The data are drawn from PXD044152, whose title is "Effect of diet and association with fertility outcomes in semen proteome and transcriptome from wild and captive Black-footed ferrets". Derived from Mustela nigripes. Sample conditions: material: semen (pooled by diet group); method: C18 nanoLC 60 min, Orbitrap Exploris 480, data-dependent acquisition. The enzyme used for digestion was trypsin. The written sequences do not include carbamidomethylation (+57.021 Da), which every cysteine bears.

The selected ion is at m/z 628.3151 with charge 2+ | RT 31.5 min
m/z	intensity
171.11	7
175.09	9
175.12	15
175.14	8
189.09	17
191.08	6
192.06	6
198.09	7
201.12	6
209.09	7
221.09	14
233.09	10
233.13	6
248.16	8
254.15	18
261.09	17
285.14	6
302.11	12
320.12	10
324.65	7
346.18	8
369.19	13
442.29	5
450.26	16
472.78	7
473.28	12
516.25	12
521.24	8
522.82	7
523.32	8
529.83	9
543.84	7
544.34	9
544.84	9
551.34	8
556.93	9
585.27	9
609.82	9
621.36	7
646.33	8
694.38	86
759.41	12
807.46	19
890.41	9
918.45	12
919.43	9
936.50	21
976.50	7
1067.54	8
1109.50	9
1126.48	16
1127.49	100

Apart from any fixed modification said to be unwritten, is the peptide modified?
None to report.

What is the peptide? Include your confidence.
TSMELPFTTTK (confidence 99%)

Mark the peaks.
694.38 y6 | 936.50 y8 | 807.46 y7 | 189.09 b2 | 450.26 y4 | 302.11 b3-H2O | 320.12 b3 | 248.16 y2 | 1067.54 y9 | 346.18 internal PFT

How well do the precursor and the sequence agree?
The mass error is -0.8 ppm, as the calculated m/z is 628.3156.

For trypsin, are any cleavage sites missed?
The peptide contains none.

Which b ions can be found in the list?
b2 and b3.

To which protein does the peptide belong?
Protein FAM71E2 isoform X1 (FAM71E2, A0A8U0UZ66, Mustela putorius), residues 615 to 625; the same sequence is also encoded elsewhere (other genes: 1).